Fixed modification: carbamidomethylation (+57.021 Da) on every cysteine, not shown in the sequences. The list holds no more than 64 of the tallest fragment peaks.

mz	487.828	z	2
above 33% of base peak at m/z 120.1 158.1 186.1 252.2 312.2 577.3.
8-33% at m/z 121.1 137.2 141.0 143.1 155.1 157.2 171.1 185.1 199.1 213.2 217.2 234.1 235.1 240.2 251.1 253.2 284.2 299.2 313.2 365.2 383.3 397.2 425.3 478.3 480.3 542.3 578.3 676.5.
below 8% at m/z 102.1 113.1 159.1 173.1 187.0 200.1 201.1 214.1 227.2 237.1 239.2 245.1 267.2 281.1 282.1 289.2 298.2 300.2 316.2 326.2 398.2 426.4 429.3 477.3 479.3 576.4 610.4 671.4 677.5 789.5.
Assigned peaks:
  137.2 y1-H2O
  155.1 y1
  158.1 a2
  186.1 b2
  234.1 y2-H2O
  252.2 y2
  281.1 b3-H2O
  282.1 b3-NH3
  289.2 y5^2
  299.2 b3
  365.2 y3
  398.2 b4
  478.3 y4
  480.3 b5-NH3
  577.3 y5
  578.3 y5 isotope
  610.4 b6
  676.5 y6
  677.5 y6 isotope
  789.5 y7
Possible sequences:
#1 NAIVVLIPK[Label:13C(6)15N(2)], 0.99
Molecular formula: C40[13C]6H83N9[15N]2O11
Matched intensity: 48%
Organism: Homo sapiens

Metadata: The sample was prepared from Homo sapiens. Spectra were acquired on Orbitrap Fusion. Low-resolution MS/MS; allow 0.5 m/z on fragment masses.